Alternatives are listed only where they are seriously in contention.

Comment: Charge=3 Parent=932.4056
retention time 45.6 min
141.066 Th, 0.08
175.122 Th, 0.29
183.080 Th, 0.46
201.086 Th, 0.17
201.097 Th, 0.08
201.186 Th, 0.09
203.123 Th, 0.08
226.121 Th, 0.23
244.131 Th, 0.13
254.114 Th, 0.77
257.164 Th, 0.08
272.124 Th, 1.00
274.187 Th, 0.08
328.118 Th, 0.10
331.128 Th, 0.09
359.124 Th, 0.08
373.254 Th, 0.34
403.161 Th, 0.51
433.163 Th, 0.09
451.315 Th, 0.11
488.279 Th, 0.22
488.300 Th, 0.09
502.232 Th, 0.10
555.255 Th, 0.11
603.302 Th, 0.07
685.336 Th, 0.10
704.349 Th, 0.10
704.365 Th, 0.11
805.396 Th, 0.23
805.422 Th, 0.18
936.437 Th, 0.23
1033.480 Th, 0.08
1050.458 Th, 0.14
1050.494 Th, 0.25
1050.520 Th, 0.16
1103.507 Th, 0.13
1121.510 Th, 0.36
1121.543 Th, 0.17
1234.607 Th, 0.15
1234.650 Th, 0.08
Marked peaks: y1 +R 175.122, y2 +V 274.187, y3 +V 373.254, y4 +D 488.279, y5 +D 603.302, y6 +T 704.365, y7 +T 805.396, y8 +M 936.437, y9 +N 1050.494, y10 +A 1121.510, y11 +L 1234.607, b2 +[Acetyl]-AS 201.086, b3 +A 272.124, b4 +M 403.161, b5 +V 502.232, y2-NH3 257.164, y9-NH3 1033.480, y10-H2O 1103.507, b2-H2O 183.080, b3-H2O 254.114, a3 244.131
Leading candidate: [Acetyl]-ASAMVEDTNLEDDQLANMTTDDVVR
How sure: firm
PTMs: acetylation on the N-terminus; Calculated monoisotopic mass: 2794.2273 Da; Precursor error: -11.6 ppm; Share of listed intensity explained: 73%; Backbone bonds with an ion: 15 of 24; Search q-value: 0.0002; Organism: Arachis hypogaea; Neutral mass: 2794.195 Da; Stretches of unproven order: A1-S2, E6-Q14

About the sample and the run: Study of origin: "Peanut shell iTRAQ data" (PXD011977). Material from Arachis hypogaea was analysed. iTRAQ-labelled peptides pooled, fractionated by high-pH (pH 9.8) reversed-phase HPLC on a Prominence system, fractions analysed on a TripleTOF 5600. The sample: run type: fraction series; material: shell; extract: high-pH reversed-phase peptide fraction; itraq channels: mixed treatment conditions. Digestion of the proteins employed trypsin. Data acquired on TripleTOF 5600.